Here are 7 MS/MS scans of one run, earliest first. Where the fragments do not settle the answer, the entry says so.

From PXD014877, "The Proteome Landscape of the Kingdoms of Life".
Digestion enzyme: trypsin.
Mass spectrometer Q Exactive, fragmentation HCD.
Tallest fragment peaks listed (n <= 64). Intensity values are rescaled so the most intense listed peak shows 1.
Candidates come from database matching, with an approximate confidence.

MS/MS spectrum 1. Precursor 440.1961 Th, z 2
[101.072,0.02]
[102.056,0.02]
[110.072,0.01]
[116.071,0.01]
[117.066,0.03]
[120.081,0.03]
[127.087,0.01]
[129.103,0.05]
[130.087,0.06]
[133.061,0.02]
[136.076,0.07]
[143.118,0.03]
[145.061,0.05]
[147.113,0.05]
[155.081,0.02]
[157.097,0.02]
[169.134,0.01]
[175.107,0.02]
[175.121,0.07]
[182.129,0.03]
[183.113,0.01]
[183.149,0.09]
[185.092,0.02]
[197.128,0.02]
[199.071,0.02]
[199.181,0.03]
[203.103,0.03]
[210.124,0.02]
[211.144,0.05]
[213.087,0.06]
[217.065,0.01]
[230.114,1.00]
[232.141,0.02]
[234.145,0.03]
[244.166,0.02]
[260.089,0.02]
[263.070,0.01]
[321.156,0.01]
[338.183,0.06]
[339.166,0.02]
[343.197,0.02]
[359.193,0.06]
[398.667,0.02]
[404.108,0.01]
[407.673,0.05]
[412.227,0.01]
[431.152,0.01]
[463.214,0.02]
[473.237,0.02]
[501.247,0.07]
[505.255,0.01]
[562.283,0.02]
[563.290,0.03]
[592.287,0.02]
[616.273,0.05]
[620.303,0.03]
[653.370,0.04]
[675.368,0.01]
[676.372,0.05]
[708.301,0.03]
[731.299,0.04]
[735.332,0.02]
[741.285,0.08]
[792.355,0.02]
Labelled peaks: 117.066 is a(2) | 120.081 is imm. F | 129.103 is y(1)-18 | 130.087 is y(1)-17 | 145.061 is b(2) | 147.113 is y(1) | 260.089 is b(3) | 359.193 is y(3) | 473.237 is y(4) | 620.303 is y(5) | 735.332 is y(6) | 792.355 is y(7)
Best match: SGDFNPDK [fairly high, 90%]
PTMs: none
Molecular formula: C37H54N10O15
Error: +0.7 ppm

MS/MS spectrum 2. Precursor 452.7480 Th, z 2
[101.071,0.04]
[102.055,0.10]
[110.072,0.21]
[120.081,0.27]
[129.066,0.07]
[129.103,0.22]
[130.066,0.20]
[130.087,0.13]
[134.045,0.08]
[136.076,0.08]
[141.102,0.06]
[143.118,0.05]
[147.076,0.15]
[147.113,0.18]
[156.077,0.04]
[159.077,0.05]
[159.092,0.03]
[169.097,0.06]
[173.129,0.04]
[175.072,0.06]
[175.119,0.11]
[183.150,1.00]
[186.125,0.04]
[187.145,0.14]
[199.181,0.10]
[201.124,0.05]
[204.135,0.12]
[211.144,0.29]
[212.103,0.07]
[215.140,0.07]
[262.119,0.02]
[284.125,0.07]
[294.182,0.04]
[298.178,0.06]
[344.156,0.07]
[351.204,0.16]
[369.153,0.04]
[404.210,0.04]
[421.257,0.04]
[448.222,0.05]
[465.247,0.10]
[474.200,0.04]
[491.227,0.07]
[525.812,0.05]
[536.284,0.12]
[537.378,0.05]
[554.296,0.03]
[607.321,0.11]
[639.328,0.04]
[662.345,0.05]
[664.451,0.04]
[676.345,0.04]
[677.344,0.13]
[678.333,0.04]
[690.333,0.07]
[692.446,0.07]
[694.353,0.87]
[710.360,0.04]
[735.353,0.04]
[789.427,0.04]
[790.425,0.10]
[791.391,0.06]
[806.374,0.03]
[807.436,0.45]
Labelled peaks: 120.081 is imm. F | 129.103 is y(1)-18 | 130.087 is y(1)-17 | 147.113 is y(1) | 159.077 is internal SA | 173.129 is internal LS-28 | 183.150 is a(2) | 186.125 is y(2)-18 | 201.124 is internal LS | 204.135 is y(2) | 211.144 is b(2) | 262.119 is internal NF | 298.178 is b(3) | 344.156 is internal SAAN | 351.204 is y(3) | 448.222 is y(4)-17 | 465.247 is y(4) | 536.284 is y(5) | 554.296 is b(6) | 607.321 is y(6) | 676.345 is y(7)-18 | 694.353 is y(7) | 789.427 is y(8)-18 | 807.436 is y(8)
Best match: PLSAANFGK [high, 99%]
PTMs: none
Molecular formula: C41H65N11O12
Error: +0.0 ppm

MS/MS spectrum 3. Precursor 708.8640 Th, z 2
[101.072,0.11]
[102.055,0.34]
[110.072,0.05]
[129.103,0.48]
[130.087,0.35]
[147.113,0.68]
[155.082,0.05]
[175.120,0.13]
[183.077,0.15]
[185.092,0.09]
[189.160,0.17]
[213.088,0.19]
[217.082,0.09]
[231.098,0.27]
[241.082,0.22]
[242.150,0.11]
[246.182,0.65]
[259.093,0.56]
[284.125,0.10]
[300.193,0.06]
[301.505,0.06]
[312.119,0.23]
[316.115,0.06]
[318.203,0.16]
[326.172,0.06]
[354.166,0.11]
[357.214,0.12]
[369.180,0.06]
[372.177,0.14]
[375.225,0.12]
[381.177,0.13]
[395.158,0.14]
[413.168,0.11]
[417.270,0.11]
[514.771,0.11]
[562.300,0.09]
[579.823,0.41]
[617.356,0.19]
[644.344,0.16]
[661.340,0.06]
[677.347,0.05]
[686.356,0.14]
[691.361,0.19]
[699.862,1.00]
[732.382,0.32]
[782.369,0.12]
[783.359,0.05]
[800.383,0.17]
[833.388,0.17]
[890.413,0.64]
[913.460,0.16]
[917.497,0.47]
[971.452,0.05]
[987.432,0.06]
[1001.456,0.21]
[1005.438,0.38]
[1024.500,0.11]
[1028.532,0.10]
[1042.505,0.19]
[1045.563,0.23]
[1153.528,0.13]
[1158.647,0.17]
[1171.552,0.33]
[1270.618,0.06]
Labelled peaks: 101.072 is imm. Q | 102.055 is a(1) | 129.103 is y(1)-18 | 130.087 is y(1)-17 | 147.113 is y(1) | 231.098 is a(2) | 241.082 is b(2)-18 | 242.150 is internal LQ | 246.182 is y(2) | 259.093 is b(2) | 354.166 is b(3)-18 | 357.214 is y(3)-18 | 372.177 is b(3) | 375.225 is y(3) | 514.771 is y(8)-17(2+) | 579.823 is y(9)(2+) | 617.356 is y(5) | 644.344 is y(10)(2+) | 699.862 is p-18(2+) | 732.382 is y(6) | 782.369 is b(6)-18 | 783.359 is b(6)-17 | 800.383 is b(6) | 913.460 is b(7) | 917.497 is y(7) | 1024.500 is b(8)-18 | 1028.532 is y(8)-17 | 1042.505 is b(8) | 1045.563 is y(8) | 1153.528 is b(9)-18 | 1158.647 is y(9) | 1171.552 is b(9) | 1270.618 is b(10)
Best match: EELQK[Carbamidomethyl]DLEEVK [fairly high, 90%]
PTMs: carbamidomethylation on K5
Molecular formula: C60H101N15O24
Error: -0.7 ppm

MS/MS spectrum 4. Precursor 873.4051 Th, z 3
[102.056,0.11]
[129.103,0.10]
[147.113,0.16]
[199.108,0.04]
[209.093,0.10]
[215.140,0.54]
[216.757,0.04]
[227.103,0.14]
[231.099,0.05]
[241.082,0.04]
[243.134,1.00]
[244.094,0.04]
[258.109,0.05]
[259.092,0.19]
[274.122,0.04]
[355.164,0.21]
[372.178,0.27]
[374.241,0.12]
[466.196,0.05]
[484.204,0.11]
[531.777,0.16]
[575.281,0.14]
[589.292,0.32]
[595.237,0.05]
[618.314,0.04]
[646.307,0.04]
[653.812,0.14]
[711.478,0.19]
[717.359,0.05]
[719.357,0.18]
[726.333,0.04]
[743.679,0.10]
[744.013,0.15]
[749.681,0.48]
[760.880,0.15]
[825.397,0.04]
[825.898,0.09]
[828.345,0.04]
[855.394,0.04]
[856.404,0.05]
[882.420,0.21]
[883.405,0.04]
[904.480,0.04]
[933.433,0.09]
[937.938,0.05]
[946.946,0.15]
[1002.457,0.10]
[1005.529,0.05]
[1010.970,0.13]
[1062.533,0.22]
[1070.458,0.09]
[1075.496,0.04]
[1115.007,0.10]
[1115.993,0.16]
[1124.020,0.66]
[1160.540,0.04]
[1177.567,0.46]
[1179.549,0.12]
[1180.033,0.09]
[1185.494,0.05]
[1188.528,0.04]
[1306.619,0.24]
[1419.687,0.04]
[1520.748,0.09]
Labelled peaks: 102.056 is imm. E | 129.103 is y(1)-18 | 147.113 is y(1) | 199.108 is internal EP-28 | 209.093 is internal EP-18 | 215.140 is a(2) | 227.103 is internal EP | 231.099 is internal ET | 241.082 is internal EE-18 | 243.134 is b(2) | 244.094 is internal EN | 258.109 is internal EQ | 259.092 is internal EE | 355.164 is internal PEQ | 372.178 is b(3) | 374.241 is y(3) | 484.204 is internal EPEQ | 589.292 is y(10)(2+) | 618.314 is y(5) | 653.812 is y(11)(2+) | 719.357 is y(6) | 726.333 is b(6) | 749.681 is y(19)(3+) | 760.880 is y(13)(2+) | 825.397 is y(14)(2+) | 882.420 is y(15)(2+) | 937.938 is y(16)-18(2+) | 946.946 is y(16)(2+) | 1002.457 is y(17)-17(2+) | 1010.970 is y(17)(2+) | 1075.496 is y(18)(2+) | 1115.007 is y(19)-18(2+) | 1124.020 is y(19)(2+) | 1160.540 is y(10)-17 | 1177.567 is y(10) | 1179.549 is y(20)-18(2+) | 1180.033 is y(20)-17(2+) | 1188.528 is y(20)(2+) | 1306.619 is y(11) | 1419.687 is y(12) | 1520.748 is y(13)
Best match: IEEPEQENETLENGTK[Carboxymethyl]TEDNLK [low, 55%]

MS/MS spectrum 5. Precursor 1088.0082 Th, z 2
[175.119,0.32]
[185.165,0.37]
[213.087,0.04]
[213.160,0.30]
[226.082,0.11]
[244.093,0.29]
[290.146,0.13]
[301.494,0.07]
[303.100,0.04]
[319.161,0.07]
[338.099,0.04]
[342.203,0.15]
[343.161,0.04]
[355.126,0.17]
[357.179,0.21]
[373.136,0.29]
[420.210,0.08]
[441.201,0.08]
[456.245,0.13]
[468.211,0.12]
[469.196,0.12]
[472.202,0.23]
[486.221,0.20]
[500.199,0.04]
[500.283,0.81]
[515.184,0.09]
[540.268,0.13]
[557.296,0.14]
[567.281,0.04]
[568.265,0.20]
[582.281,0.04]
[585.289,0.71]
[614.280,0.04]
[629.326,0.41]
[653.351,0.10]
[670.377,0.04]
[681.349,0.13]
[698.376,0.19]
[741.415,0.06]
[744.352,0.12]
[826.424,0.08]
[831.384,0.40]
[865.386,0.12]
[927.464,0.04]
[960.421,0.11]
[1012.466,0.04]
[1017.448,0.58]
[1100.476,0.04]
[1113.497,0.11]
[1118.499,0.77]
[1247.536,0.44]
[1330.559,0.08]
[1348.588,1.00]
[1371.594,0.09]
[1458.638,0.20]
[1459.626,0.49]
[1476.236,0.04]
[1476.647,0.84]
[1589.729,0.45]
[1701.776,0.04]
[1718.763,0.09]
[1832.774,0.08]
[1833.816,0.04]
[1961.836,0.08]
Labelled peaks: 175.119 is y(1) | 185.165 is a(2) | 213.160 is b(2) | 226.082 is internal EN-18 | 244.093 is internal EN | 290.146 is y(2) | 342.203 is b(3) | 343.161 is internal VEN | 355.126 is internal ENE-18 | 357.179 is internal NEI | 373.136 is internal ENE | 456.245 is b(4) | 472.202 is internal VENE | 486.221 is internal ENEI | 500.283 is y(4) | 557.296 is a(5) | 567.281 is b(5)-18 | 568.265 is b(5)-17 | 585.289 is b(5) | 629.326 is y(5) | 670.377 is a(6) | 681.349 is b(6)-17 | 698.376 is b(6) | 744.352 is y(6) | 826.424 is b(7) | 831.384 is y(7) | 960.421 is y(8) | 1017.448 is y(9) | 1100.476 is y(10)-18 | 1118.499 is y(10) | 1247.536 is y(11) | 1348.588 is y(12) | 1458.638 is y(13)-18 | 1459.626 is y(13)-17 | 1476.647 is y(13) | 1589.729 is y(14) | 1718.763 is y(15)
Best match: IVENEIQTETGESDEPLDR selected as M+1 [high, 99%]
PTMs: none
Molecular formula: C89H144N24O39

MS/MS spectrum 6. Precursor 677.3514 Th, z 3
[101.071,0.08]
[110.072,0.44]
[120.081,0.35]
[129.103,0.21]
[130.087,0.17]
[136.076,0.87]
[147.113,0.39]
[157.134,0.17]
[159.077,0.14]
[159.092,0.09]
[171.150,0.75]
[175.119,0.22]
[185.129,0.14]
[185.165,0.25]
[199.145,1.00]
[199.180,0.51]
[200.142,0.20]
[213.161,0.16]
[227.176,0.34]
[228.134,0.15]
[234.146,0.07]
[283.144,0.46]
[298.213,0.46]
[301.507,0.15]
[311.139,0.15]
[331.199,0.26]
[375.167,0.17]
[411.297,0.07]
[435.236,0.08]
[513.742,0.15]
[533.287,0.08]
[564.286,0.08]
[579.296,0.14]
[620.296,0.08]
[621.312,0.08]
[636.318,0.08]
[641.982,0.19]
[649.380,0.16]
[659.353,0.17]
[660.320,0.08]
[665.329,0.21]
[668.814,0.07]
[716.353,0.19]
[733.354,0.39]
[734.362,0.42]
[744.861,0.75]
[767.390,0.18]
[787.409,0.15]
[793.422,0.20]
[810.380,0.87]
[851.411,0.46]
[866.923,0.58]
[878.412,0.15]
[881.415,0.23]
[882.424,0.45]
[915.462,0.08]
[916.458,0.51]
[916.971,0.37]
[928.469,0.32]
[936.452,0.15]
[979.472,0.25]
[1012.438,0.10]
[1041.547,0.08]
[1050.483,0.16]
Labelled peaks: 110.072 is imm. H | 129.103 is y(1)-18 | 130.087 is y(1)-17 | 147.113 is y(1) | 171.150 is a(2) | 199.145 is b(2) | 298.213 is b(3) | 411.297 is b(4) | 716.353 is y(12)(2+) | 744.861 is y(13)(2+) | 810.380 is y(14)(2+) | 866.923 is y(15)(2+) | 916.458 is y(16)(2+) | 928.469 is y(7) | 1041.547 is y(8)
Best match: VVVLMGSTSDLGHC[Carbamidomethyl]EK[Carbamidomethyl]IK [very low, 20%]; else VVVLMGSTSDLGH[Carbamidomethyl]C[Carbamidomethyl]EKIK [very low, 15%]

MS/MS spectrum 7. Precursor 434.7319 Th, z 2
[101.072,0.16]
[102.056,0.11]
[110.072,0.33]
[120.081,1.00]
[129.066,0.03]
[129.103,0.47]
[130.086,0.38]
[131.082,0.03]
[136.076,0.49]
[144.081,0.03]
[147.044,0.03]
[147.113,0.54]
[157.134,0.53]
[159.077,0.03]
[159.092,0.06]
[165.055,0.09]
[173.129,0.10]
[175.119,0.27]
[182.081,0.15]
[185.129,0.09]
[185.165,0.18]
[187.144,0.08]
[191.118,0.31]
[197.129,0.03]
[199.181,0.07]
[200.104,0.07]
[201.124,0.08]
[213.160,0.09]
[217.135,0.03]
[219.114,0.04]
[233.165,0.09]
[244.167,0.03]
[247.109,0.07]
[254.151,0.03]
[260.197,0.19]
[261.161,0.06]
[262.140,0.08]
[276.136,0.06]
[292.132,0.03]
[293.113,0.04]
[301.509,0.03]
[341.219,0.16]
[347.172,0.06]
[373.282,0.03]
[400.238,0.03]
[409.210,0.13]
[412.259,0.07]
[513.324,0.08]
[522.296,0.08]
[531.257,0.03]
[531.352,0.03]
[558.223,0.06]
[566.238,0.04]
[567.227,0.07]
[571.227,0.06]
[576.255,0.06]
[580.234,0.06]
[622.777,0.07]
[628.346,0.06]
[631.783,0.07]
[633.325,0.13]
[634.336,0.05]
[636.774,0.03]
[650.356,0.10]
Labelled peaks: 101.072 is imm. Q | 120.081 is imm. F | 129.103 is y(1)-18 | 130.086 is y(1)-17 | 147.113 is y(1) | 191.118 is a(2) | 219.114 is b(2) | 262.140 is y(2) | 347.172 is b(3) | 409.210 is y(3) | 522.296 is y(4) | 633.325 is y(5)-17 | 650.356 is y(5)
Best match: AFQLFDK [fairly high, 95%]
PTMs: none
Molecular formula: C42H61N9O11
Error: +0.2 ppm